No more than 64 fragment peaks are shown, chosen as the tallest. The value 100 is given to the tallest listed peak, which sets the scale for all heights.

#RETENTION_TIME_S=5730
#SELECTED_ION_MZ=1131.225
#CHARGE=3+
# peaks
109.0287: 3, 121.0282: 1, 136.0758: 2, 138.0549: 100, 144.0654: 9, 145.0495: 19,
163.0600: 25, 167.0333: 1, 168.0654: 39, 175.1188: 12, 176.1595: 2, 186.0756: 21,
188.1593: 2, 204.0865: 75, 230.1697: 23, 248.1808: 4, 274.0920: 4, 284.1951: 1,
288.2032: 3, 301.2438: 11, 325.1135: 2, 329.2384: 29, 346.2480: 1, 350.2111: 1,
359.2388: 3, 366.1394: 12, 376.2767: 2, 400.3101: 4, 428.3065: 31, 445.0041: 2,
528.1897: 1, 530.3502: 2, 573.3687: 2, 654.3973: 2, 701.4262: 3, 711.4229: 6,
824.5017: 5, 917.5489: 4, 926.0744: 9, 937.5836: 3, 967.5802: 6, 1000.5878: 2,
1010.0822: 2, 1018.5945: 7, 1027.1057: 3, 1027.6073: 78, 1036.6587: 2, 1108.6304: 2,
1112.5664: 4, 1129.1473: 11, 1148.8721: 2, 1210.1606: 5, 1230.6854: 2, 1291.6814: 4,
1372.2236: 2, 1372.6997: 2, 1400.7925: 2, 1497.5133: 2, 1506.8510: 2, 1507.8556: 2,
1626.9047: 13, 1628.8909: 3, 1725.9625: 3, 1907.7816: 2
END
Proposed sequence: (+229.16)-VVPEGILVN(+1540.53)QTLAIR (90%)
Mods: a TMT 6/10/11-plex tag on the N-terminus and an N-glycan of composition HexNAc2Hex7 on N9 | Elemental formula: C139[13C]4H244N23[15N]O68 | Calculated monoisotopic mass: 3390.6477 Da | Bonds covered: 12 of 14 | Source protein: Complement C3 (C3, A0A8C0NYP3)
Peak labels: [(138.05, "ox HexNAc fragment"), (1027.61, "y9"), (204.09, "ox HexNAc"), (168.07, "ox HexNAc-2H2O"), (428.31, "b2"), (329.24, "b1"), (230.17, "intact tag"), (186.08, "ox HexNAc-H2O"), (175.12, "y1"), (366.14, "ox HexHexNAc"), (301.24, "a1"), (1129.15, "Y2²⁺"), (144.07, "ox HexNAc fragment"), (926.07, "Y0²⁺"), (711.42, "b5"), (1210.16, "Y3²⁺"), (824.50, "b6"), (400.31, "a2"), (937.58, "b7"), (359.24, "y3"), (288.20, "y2"), (701.43, "y6"), (1036.66, "b8"), (654.40, "b4"), (573.37, "y5"), (1372.22, "Y5²⁺"), (284.20, "int. GIL"), (528.19, "ox Hex2HexNAc")]

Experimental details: Material from Canis lupus familiaris was analysed. Sample details: material: blood plasma. The digest was prepared with trypsin. Measured on Q Exactive Plus.